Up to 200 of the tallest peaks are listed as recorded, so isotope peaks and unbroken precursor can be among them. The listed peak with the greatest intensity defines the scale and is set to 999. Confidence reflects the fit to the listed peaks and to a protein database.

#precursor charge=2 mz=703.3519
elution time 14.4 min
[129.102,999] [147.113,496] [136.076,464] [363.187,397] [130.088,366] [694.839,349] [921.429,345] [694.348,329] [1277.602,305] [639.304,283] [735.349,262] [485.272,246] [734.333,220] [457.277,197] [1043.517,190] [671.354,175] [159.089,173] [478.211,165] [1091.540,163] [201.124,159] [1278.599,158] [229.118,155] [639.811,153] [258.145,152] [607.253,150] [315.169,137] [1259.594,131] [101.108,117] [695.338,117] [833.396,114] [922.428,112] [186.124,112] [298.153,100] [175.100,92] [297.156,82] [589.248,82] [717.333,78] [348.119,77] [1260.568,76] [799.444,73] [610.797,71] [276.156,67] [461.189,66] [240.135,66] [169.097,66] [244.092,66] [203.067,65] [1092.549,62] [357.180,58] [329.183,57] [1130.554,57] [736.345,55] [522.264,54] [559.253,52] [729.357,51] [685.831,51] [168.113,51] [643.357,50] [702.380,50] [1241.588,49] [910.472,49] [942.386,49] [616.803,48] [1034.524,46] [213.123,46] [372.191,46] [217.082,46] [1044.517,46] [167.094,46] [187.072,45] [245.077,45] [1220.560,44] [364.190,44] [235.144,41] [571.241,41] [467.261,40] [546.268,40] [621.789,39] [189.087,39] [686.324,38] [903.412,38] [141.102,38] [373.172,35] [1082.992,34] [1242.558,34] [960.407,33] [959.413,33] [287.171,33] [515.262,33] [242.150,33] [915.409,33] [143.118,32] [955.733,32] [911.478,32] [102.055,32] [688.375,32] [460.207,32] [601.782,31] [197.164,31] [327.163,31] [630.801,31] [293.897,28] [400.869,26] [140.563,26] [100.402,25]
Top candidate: KGEGIWKEDSEK
Estimated confidence: confident
Formula: C61H96N16O22 | Precursor mass error: +0.5 ppm | Share of listed intensity explained: 77% | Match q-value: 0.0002 | Taxon: Homo sapiens | Stretches of unproven order: none
Ions assigned: a1 = 101.108, imm E = 102.055, y1-H2O = 129.102, y1-NH3 = 130.088, y1 = 147.113, b2-H2O = 168.113, b2-NH3 = 169.097, b2 = 186.124, internal GE = 187.072, internal SE-CO = 189.087, internal DS = 203.067, internal SE = 217.082, internal GEG = 244.092, internal ED = 245.077, y2-H2O = 258.145, y2 = 276.156, a3 = 287.171, b3-H2O = 297.156, b3 = 315.169, internal GEGI = 357.180, y3 = 363.187, y3 13C = 364.190, b4 = 372.191, internal KED = 373.172, a5 = 457.277, y4-H2O = 460.207, y4-NH3 = 461.189, b5-H2O = 467.261, y4 = 478.211, b5 = 485.272, b9++ = 522.264, y9++ = 546.268, internal WKED = 559.253, y5-H2O = 589.248, y10-H2O++ = 601.782, y5 = 607.253, y10++ = 610.797, b11-NH3++ = 621.789, y11-NH3++ = 630.801, y11++ = 639.304, y11++ 13C = 639.811, a6 = 643.357, b6 = 671.354, prec-H2O++ = 694.348, prec-NH3++ = 694.839, prec-NH3++ 13C = 695.338, y6-H2O = 717.333, y6 = 735.349, y6 13C = 736.345, b7 = 799.444, y7-H2O = 903.412, b8-H2O = 910.472, b8-H2O 13C = 911.478, y7 = 921.429, y7 13C = 922.428, y8 = 1034.524, b9 = 1043.517, b9 13C = 1044.517, y9 = 1091.540, y9 13C = 1092.549, b10 = 1130.554, y10 = 1220.560, b11-H2O = 1241.588, b11-NH3 = 1242.558, b11 = 1259.594, y11-NH3 = 1260.568, y11 = 1277.602, y11 13C = 1278.599

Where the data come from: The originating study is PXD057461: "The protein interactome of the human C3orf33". This sample is of Homo sapiens origin. The study maps the protein interaction partners of the poorly characterised human protein C3orf33. U2OS cells stably expressing C3orf33 with an N-terminal or C-terminal 3xFlag tag were used for anti-Flag affinity purification followed by mass spectrometry. The sample: strain: U2OS; material: cells; genotype: stable expression of 3xFlag-tagged C3orf33; treatment: anti-Flag affinity purification; medium: DMEM high glucose with 10% FBS; extract: anti-Flag bead eluate (3xFlag peptide competition). Enzyme: trypsin. Spectrometer: Q Exactive.